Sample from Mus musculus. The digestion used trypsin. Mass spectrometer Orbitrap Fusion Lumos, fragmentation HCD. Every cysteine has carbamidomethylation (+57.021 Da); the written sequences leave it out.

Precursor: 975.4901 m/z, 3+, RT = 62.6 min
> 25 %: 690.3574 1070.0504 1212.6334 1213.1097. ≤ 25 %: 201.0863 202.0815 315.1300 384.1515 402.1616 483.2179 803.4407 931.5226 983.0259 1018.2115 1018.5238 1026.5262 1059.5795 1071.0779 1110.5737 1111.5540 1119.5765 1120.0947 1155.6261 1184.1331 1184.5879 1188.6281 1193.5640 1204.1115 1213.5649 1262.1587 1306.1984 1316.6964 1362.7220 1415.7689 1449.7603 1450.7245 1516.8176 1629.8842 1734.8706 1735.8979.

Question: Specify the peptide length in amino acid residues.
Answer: The peptide is 27 residues long.

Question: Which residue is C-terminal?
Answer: R (arginine).

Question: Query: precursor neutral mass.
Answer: Mass (neutral) 2923.448 Da, computed as (m/z − 1.00728) × 3.

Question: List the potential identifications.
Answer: AENSVGEVSSSTFLTVQEQKLPPSFSR - 0.99

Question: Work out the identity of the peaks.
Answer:
| m/z | ion |
|---|---|
| 201.09 | b2 |
| 202.08 | int NS |
| 315.13 | b3 |
| 384.15 | b4-18 |
| 402.16 | b4 |
| 483.22 | b5-18 |
| 690.36 | y6 |
| 803.44 | y7 |
| 931.52 | y8 |
| 983.03 | y17^2 |
| 1026.53 | y18^2 |
| 1059.58 | y9 |
| 1070.05 | y19^2 |
| 1110.57 | y20-18^2 |
| 1119.58 | y20^2 |
| 1184.13 | y21^2 |
| 1188.63 | y10 |
| 1204.11 | y22-17^2 |
| 1212.63 | y22^2 |
| 1262.16 | y23^2 |
| 1316.70 | y11 |
| 1362.72 | y25^2 |
| 1415.77 | y12 |
| 1516.82 | y13 |
| 1629.88 | y14 |